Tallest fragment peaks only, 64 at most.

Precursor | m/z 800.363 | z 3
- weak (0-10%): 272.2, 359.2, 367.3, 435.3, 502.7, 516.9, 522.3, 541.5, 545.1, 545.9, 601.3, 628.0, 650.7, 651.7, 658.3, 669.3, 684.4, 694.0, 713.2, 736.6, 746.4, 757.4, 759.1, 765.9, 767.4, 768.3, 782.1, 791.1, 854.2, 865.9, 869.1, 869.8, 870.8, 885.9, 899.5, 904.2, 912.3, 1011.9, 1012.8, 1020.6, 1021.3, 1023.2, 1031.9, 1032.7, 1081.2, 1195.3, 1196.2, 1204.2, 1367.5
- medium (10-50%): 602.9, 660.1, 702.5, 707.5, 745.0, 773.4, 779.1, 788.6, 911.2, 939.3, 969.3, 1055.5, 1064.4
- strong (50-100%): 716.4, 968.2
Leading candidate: [TMT6plex]-HSM[Oxidation]GPGGYGDNLGGGQM[Oxidation]YSPR
Confidence: high, 99%
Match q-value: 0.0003
Protein's organism: Homo sapiens
Measured neutral mass: 2398.067 Da
Annotation:
  716.4 b12(2+)
  968.2 y9
  660.1 b11(2+)
  773.4 b14(2+)
  745.0 b13(2+)
  602.9 b10(2+)
  911.2 y8
  969.3 y9 iso1
  1064.4 b19(2+) or y10-NH3
  1055.5 b19-H2O(2+)
  939.3 b17(2+)
  516.9 b8(2+)
  1020.6 b18(2+)
  865.9 b16(2+)
  684.4 y13(2+)
  1195.3 y11
  522.3 y4
  359.2 y3
  854.2 y7
  669.3 y5
  912.3 y8 iso1
  765.9 y14(2+)
  658.3 b4
  1367.5 y13
  367.3 b1
  545.1 b9(2+)
  1196.2 y11 iso1

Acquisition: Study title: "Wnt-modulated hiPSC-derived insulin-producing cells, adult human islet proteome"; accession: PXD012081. Material from Homo sapiens was analysed. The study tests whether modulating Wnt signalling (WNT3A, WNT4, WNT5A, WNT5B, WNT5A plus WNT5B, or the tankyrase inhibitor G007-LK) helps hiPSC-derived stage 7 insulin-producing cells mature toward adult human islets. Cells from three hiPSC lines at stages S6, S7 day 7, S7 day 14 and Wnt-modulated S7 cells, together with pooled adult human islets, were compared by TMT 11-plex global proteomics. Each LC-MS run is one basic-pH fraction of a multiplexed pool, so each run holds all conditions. Protease used: trypsin. These are CID spectra acquired on Orbitrap Fusion. Expect fragment mass errors of up to 0.5 m/z.